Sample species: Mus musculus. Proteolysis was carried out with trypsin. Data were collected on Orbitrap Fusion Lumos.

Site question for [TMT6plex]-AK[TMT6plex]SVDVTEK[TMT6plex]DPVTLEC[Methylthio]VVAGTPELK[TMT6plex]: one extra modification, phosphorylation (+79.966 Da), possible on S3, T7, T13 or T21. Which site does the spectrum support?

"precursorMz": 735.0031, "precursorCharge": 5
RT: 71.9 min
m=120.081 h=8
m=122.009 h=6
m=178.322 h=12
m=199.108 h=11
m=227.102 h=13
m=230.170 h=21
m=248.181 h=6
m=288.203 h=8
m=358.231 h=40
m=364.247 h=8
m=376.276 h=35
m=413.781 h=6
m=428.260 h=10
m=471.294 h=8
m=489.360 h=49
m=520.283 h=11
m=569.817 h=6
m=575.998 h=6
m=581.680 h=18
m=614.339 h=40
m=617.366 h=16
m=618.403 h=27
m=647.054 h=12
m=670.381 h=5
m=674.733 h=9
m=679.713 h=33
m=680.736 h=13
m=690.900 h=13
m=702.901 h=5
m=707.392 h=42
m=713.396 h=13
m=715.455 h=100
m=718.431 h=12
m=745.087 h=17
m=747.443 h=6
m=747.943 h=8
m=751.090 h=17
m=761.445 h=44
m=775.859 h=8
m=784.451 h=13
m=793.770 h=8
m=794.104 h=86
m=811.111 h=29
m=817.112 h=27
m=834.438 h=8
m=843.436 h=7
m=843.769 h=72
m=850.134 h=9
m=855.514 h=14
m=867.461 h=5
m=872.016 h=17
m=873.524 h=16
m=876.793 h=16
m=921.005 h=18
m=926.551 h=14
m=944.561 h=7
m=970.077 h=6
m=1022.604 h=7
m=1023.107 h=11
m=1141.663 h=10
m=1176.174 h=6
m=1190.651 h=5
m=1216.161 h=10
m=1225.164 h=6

Modification site S3, peptide [TMT6plex]-AK[TMT6plex]S[Phospho]VDVTEK[TMT6plex]DPVTLEC[Methylthio]VVAGTPELK[TMT6plex]. S3, not T7, is consistent with b5++ at 520.283 and b6++ at 569.817. Fits S3, not T13: b10+++ at 614.339, b12+++ at 679.713 and b10++ at 921.005. The assignment to S3 agrees with b10+++ at 614.339, b15+++ at 794.104 and b16+++ at 843.769, while the assignment to T21 does not.

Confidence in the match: 0.99
Fragment annotation: 715.455 -> y4+, 794.104 -> b15+++, 843.769 -> b16+++, 489.360 -> y2+, 614.339 -> b10+++, 358.231 -> y4++, 376.276 -> y1+, 679.713 -> b12+++, 618.403 -> y3+, 230.170 -> tag ion, 921.005 -> b10++, 751.090 -> b14+++, 872.016 -> b10-H3PO4++, 873.524 -> y6+, 876.793 -> b17+++, 855.514 -> y6-H2O+, 926.551 -> y7-H2O+, 713.396 -> b13+++, 227.102 -> internal PE, 520.283 -> b5++, 199.108 -> internal TP, 1216.161 -> b16-H3PO4++, 1141.663 -> b15-H3PO4++, 428.260 -> y6-H2O++, 471.294 -> b5-H3PO4++, 364.247 -> b3-H3PO4++, 944.561 -> y7+, 970.077 -> b12-H3PO4++, 575.998 -> b9+++, 413.781 -> b4-H3PO4++, 569.817 -> b6++, 1190.651 -> b15++